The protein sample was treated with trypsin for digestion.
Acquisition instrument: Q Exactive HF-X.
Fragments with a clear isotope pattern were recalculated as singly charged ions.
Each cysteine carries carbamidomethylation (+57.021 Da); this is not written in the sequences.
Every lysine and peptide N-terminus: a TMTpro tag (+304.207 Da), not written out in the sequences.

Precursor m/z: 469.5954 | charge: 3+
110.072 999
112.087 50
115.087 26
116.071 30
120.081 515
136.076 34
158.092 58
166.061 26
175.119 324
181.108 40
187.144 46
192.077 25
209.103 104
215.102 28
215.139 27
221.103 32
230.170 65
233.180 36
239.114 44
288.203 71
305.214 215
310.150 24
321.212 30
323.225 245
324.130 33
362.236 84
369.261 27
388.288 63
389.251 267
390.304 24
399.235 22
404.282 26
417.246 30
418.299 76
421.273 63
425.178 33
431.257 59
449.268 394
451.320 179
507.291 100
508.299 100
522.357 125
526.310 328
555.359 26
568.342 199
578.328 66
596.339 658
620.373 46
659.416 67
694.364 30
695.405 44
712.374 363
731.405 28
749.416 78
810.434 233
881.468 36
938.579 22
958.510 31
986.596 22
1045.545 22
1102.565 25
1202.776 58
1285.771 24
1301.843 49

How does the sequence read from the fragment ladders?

The 3+ precursor at m/z 469.5954 corresponds to a neutral mass of 1405.764 Da.

y series, read from the C-terminus, starting from water plus a proton (19.018):
y1 175.119: +156.101 = R
y2 288.203: +113.084 = L/I
y3 389.251: +101.048 = T
y4 526.310: +137.059 = H
y(n) 712.374: +186.064 = a mass that would fit W, or A + D, or E + G
y(n) 958.510: +246.136 = a mass that would fit F + V
y(n) 1045.545: +87.035 = S
MH+ - last y ion: 361.23 = G with the terminal +304.21

b ladder (N-terminus first), start = proton (1.007):
b1 362.236: +361.229 = G with the terminal +304.21
b2 449.268: +87.032 = S
b3 596.339: +147.071 = F
b4 695.405: +99.066 = V
b5 810.434: +115.029 = D
b6 881.468: +71.034 = A

Peptide matched to the spectrum: GSFVDAHTIR, computed mass 1405.764 Da. These steps cannot tell L from I.

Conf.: secure, 99%
Matched peaks: y(1) (175.119) | y(2) (288.203) | y(3) (389.251) | y(4) (526.310) | y(6) (712.374) | y(8) (958.510) | y(9) (1045.545) | b(1) (362.236) | b(2) (449.268) | b(3) (596.339) | b(4) (695.405) | b(5) (810.434) | b(6) (881.468) | y(1)-NH3 (158.092) | y(4)-H2O (508.299) | y(6)-H2O (694.364) | b(2)-H2O (431.257) | b(3)-H2O (578.328) | a(2) (421.273) | a(3) (568.342) | AH-CO internal (181.108) | TI-CO internal (187.144) | AH internal (209.103) | VD internal (215.102) | TI internal (215.139) | HT-H2O internal (221.103) | HT internal (239.114) | AHT internal (310.150) | DAH internal (324.130) | DAHT internal (425.178) | immonium H (110.072) | immonium R-NH3 (112.087) | immonium F (120.081) | tag ion (305.214)